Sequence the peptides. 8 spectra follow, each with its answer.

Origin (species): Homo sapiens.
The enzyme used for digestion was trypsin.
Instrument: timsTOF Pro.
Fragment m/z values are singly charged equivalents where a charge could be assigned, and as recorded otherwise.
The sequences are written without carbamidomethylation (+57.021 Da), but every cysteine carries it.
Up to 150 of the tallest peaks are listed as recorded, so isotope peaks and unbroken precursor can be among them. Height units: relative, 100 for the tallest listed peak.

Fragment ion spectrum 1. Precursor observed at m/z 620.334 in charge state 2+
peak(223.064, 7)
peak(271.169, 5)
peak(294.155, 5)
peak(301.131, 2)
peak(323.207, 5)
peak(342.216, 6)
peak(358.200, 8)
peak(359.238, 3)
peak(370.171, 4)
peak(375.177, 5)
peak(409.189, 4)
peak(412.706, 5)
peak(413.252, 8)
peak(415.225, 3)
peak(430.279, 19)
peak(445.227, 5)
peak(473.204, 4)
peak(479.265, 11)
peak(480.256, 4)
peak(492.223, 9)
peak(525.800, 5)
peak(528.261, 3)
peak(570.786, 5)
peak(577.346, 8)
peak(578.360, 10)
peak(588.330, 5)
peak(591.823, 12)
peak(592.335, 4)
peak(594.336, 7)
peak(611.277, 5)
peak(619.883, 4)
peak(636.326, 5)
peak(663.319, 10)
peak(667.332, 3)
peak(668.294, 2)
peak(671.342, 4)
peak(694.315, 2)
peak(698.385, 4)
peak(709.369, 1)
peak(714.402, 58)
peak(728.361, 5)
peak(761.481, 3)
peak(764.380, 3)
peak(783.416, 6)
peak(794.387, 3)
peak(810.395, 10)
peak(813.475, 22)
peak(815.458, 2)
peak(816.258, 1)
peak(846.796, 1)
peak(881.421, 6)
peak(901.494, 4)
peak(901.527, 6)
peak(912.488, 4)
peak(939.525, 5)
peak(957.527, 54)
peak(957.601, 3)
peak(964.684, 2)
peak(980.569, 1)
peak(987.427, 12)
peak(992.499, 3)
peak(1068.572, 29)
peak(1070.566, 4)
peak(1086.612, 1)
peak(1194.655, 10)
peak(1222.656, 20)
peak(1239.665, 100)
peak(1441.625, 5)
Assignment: GPQGSVHFAAIR, probability 0.99
Labelled peaks: p (1239.67), y(6) (714.40), y(9) (957.53), y(10)-NH3 (1068.57), y(7) (813.48), y(4) (430.28), y(11)++ (591.82), y(9)++ (479.27), b(8) (810.40), b(7) (663.32), y(4)-NH3 (413.25), y(5) (577.35), b(9) (881.42), y(3)-NH3 (342.22), y(9)-H2O (939.53), b(5)-H2O (409.19), int(PQGS) (370.17), y(3) (359.24)

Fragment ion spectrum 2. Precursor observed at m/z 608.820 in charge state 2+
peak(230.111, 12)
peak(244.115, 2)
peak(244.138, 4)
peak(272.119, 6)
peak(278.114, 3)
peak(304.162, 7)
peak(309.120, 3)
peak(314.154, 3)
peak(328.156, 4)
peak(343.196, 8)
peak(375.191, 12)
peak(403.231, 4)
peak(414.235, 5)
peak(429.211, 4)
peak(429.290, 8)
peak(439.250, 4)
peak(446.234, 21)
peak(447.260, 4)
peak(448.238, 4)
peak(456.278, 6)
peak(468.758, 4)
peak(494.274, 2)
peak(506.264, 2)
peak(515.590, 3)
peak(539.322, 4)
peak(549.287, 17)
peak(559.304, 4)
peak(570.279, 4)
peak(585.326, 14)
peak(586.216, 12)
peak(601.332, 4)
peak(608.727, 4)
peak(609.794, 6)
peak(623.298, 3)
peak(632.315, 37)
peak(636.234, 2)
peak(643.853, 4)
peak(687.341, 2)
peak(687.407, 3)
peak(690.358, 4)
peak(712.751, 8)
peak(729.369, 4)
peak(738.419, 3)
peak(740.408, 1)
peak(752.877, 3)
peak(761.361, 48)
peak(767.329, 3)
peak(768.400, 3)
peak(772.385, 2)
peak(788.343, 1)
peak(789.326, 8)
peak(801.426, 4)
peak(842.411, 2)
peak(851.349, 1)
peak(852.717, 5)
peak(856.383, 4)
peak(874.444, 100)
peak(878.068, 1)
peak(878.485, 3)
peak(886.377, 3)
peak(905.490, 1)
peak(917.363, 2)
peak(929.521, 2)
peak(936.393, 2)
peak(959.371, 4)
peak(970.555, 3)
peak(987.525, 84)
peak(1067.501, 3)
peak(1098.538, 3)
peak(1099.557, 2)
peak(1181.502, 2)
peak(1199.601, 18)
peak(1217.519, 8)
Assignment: TQILEWAAER, probability 0.99
Labelled peaks: y(7) (874.44), y(8) (987.53), y(6) (761.36), y(5) (632.32), y(4) (446.23), y(9)-H2O++ (549.29), b(5) (585.33), b(2) (230.11), y(3) (375.19), b(3) (343.20), y(2) (304.16), b(4) (456.28), y(4)-NH3 (429.21), b(4)-NH3 (439.25), y(9)-NH3 (1098.54), y(8)++ (494.27)

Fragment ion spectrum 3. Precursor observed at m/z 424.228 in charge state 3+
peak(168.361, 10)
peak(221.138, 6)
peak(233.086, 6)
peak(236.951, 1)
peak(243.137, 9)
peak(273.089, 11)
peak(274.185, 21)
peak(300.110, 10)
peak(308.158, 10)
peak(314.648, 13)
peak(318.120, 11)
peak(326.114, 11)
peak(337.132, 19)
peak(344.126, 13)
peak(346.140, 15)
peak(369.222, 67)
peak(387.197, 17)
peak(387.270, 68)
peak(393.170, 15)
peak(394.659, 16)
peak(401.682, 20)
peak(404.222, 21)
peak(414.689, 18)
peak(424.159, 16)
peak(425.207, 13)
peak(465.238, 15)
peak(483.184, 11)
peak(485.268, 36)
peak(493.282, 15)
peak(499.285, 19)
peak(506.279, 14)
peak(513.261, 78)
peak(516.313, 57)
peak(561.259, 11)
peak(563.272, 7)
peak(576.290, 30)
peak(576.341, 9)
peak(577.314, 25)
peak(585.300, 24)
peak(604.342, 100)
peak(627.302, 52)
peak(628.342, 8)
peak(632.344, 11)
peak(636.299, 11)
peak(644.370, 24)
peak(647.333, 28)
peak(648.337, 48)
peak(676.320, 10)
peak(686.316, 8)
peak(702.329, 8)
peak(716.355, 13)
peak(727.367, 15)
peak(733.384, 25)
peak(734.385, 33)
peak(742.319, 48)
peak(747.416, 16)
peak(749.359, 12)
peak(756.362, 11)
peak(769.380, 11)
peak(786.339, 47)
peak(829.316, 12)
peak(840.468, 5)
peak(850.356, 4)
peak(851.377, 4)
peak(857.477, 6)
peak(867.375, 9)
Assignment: CRPVNQEIVR, probability 0.99
Labelled peaks: b(4) (513.26), y(3) (387.27), y(4) (516.31), b(5) (627.30), y(5) (644.37), y(2) (274.19), y(4)-NH3 (499.29), b(2)-NH3 (300.11), b(7)-NH3 (867.38), y(7) (857.48), y(7)-NH3 (840.47)

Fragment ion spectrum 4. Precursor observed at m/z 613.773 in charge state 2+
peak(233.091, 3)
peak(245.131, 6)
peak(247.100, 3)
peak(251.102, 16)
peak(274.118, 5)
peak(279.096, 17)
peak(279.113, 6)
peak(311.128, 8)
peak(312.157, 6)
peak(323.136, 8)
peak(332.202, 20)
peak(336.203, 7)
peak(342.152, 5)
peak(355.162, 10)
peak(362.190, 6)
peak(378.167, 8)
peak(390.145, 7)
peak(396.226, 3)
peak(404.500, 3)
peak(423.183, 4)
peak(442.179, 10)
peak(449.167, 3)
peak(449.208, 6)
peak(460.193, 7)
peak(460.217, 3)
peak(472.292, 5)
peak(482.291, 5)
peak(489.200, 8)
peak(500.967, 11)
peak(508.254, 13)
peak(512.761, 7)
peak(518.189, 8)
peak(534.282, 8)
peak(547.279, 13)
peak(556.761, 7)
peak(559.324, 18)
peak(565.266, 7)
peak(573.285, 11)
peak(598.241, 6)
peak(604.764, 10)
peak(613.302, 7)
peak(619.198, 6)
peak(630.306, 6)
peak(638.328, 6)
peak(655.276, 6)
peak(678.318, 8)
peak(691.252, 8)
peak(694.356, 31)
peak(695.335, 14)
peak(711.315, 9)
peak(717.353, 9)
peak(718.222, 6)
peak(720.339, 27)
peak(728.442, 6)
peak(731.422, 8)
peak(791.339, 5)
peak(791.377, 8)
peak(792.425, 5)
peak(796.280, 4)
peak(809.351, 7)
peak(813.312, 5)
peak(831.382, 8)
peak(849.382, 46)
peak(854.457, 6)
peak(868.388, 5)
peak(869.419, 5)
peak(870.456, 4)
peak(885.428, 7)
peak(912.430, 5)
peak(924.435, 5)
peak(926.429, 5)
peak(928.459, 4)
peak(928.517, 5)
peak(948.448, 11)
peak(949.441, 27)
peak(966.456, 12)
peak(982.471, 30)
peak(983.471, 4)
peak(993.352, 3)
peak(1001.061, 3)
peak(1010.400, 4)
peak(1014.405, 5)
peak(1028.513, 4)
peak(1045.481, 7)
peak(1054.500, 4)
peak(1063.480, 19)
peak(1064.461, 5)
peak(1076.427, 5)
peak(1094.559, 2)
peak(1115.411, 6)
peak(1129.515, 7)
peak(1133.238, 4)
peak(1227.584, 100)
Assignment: YDVAAMGQDEK, probability 0.90
Labelled peaks: y(8) (849.38), y(10) (1063.48), b(2) (279.10), a(2) (251.10), y(9) (948.45), p-H2O++ (604.76), y(8)-H2O (831.38), b(3) (378.17), y(10)-H2O (1045.48), b(4) (449.21)

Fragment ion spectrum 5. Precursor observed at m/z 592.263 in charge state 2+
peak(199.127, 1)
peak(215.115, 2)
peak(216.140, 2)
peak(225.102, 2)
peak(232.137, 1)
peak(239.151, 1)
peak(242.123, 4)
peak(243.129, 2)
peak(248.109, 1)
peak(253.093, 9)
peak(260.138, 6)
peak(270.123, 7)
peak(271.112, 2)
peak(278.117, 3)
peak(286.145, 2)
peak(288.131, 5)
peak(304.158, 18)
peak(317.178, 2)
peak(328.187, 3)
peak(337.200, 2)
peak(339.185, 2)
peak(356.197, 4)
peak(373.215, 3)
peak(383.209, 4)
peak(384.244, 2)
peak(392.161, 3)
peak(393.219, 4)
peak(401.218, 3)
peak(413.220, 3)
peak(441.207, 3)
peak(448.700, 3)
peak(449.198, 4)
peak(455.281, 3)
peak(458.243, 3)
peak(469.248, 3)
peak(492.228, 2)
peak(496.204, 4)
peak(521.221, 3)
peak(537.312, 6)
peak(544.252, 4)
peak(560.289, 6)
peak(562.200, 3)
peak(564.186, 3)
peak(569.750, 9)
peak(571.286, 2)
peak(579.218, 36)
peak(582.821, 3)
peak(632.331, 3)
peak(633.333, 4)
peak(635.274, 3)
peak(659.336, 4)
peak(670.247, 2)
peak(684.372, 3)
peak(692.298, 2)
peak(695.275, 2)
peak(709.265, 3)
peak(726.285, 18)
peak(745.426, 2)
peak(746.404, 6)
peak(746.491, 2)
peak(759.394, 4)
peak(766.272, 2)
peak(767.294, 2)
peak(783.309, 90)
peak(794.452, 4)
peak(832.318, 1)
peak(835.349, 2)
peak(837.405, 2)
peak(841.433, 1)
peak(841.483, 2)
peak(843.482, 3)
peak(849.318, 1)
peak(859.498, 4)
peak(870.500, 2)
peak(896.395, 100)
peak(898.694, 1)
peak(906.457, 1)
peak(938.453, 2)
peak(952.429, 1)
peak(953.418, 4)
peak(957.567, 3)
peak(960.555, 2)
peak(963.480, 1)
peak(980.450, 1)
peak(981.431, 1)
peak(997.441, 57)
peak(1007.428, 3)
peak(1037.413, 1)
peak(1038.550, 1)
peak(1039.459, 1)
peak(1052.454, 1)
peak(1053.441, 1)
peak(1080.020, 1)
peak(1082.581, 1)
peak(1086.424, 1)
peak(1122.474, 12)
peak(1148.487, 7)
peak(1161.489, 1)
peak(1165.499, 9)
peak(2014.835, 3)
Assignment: WTLGFCDER, probability 0.99
Labelled peaks: y(7) (896.40), y(6) (783.31), y(8) (997.44), y(4) (579.22), y(5) (726.29), y(2) (304.16), b(2)-H2O (270.12), a(2) (260.14), b(2) (288.13), b(3)-H2O (383.21), y(4)-NH3 (562.20), y(6)++ (392.16), y(5)-NH3 (709.27), y(7)++ (448.70), b(4) (458.24), b(3) (401.22), y(6)-NH3 (766.27)

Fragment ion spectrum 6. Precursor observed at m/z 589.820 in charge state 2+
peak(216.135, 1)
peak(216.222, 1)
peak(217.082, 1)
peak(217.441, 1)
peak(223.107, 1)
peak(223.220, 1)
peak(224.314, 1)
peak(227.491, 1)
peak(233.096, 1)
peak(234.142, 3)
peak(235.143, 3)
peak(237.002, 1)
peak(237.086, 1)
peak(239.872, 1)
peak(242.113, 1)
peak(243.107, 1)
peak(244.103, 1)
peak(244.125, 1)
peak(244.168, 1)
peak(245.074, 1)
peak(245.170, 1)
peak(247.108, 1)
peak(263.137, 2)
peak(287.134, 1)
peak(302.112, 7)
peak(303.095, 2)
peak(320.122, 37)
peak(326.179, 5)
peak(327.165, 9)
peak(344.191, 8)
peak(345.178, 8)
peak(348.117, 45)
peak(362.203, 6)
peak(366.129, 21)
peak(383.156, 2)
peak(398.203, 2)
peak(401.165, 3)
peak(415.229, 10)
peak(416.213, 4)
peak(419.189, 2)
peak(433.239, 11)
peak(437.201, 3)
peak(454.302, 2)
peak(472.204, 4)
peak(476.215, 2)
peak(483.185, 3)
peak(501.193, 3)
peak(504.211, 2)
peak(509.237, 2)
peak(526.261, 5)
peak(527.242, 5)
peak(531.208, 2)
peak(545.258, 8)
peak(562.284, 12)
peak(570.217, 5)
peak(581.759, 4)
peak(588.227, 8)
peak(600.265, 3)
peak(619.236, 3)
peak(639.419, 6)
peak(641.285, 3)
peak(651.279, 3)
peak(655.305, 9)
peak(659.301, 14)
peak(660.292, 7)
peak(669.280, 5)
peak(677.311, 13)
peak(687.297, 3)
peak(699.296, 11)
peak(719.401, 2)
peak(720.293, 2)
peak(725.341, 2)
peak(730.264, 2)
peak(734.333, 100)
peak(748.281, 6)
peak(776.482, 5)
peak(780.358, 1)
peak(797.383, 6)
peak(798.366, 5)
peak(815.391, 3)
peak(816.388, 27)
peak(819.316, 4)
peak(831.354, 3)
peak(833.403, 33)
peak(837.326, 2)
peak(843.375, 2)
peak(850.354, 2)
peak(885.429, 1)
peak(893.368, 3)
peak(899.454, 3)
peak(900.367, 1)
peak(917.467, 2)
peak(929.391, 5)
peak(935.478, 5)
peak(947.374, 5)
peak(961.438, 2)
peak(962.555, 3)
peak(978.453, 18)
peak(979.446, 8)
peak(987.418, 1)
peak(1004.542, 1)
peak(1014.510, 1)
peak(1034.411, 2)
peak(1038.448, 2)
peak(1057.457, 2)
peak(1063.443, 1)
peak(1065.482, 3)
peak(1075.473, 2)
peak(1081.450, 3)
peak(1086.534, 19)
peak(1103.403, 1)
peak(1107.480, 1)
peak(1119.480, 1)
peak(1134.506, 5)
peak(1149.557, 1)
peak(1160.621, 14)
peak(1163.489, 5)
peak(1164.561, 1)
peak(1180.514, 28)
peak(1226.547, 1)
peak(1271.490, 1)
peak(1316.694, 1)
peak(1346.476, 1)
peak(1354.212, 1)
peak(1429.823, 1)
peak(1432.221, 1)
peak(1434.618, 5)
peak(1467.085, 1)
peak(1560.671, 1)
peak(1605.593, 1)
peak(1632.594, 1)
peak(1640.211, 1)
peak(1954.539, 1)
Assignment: ESWHGKPLPK, probability 0.90
Labelled peaks: y(6) (639.42), y(7) (776.48), b(8) (935.48), y(8) (962.56), b(8)-H2O (917.47), y(4) (454.30), b(6) (725.34), b(9)-H2O (1014.51), b(2) (217.08), y(2) (244.17)

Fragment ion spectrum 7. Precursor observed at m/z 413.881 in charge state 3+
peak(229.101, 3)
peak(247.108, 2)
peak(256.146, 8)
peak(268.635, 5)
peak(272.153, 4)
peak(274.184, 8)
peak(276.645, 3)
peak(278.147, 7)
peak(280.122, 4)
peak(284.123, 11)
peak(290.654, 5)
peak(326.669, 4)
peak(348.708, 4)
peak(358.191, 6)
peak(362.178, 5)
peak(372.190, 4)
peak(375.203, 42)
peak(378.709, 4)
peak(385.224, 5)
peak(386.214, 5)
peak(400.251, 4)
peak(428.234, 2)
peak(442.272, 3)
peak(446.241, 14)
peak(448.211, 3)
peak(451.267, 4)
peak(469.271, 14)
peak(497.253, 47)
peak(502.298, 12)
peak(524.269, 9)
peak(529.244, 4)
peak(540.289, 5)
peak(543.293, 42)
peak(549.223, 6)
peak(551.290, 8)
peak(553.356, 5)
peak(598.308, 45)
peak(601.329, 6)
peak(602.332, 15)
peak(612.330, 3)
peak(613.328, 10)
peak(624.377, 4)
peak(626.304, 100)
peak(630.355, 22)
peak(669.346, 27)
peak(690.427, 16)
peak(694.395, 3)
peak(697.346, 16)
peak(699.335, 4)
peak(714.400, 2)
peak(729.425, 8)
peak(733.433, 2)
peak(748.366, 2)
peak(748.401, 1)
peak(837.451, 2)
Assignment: GRPWEAPAPMK, probability 0.99
Labelled peaks: b(5) (626.30), b(4) (497.25), a(5) (598.31), y(3) (375.20), y(5) (543.29), a(6) (669.35), b(6) (697.35), y(4) (446.24), y(2) (278.15), y(7)++ (372.19), y(5)++ (272.15), int(PM) (229.10), y(4)-H2O (428.23)

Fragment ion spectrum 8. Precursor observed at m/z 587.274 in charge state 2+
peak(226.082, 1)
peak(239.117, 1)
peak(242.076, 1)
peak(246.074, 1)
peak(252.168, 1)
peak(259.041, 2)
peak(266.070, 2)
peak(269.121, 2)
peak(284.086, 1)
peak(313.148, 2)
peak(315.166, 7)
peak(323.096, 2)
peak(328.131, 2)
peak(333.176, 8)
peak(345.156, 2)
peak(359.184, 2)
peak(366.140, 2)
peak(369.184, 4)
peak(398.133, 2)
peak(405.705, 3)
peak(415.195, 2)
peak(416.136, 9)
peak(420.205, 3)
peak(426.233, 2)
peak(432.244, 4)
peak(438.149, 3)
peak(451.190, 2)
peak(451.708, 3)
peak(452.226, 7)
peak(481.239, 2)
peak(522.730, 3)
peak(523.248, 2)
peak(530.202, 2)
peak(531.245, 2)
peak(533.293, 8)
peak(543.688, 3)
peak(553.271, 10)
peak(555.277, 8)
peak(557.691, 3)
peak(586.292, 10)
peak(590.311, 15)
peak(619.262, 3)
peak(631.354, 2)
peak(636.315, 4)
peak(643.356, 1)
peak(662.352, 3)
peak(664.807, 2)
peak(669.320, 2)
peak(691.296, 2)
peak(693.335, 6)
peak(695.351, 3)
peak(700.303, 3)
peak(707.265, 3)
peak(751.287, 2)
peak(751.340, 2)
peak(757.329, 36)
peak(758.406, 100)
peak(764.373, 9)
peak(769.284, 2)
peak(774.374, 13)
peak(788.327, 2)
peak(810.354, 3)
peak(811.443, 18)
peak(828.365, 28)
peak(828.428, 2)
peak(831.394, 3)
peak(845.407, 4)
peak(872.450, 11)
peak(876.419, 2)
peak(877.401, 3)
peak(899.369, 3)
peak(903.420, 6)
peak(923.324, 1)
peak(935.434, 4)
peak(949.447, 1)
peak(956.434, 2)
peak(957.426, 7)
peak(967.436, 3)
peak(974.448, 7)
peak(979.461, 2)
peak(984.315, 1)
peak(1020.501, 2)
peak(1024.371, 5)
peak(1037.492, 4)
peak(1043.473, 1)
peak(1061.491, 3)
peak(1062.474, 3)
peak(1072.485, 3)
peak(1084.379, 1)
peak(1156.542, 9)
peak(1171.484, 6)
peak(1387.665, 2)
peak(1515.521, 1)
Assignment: GDENPAGTVEGK, probability 0.99
Labelled peaks: y(8) (758.41), y(6) (590.31), y(9) (872.45), b(4) (416.14), int(PAGTVE) (555.28), y(5) (533.29), y(3) (333.18), y(3)-H2O (315.17), y(4) (432.24), b(4)-H2O (398.13), int(PAGTV) (426.23), b(3)-H2O (284.09)